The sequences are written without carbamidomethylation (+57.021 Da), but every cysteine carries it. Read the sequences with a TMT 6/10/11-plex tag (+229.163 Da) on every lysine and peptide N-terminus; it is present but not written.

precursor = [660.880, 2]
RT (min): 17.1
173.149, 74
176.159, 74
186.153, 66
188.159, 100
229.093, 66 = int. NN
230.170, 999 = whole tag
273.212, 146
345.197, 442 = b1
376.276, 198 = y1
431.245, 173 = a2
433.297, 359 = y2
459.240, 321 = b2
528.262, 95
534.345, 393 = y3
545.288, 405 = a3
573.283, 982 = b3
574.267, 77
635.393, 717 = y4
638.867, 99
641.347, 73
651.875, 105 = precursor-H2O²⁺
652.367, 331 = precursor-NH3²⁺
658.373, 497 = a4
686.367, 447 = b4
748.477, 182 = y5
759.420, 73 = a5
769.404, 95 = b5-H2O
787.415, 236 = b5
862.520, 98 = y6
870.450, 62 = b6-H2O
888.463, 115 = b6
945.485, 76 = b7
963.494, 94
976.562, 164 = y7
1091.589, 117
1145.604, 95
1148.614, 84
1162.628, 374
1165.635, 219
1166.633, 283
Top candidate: DNNITTGK
Assignment confidence: toss-up
Alternatives: DNNLTTGK (long shot)
The sequence fits with Ile and with Leu.
Precursor neutral mass: 1319.745 Da

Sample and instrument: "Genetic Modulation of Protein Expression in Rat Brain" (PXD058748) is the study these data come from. The sample material stems from Rattus norvegicus. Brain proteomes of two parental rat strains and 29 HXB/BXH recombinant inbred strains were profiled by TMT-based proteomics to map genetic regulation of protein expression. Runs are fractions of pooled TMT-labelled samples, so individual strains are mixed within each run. Experimental condition: material: whole brain. Enzyme: trypsin. How were the spectra acquired? On Orbitrap Fusion, using HCD.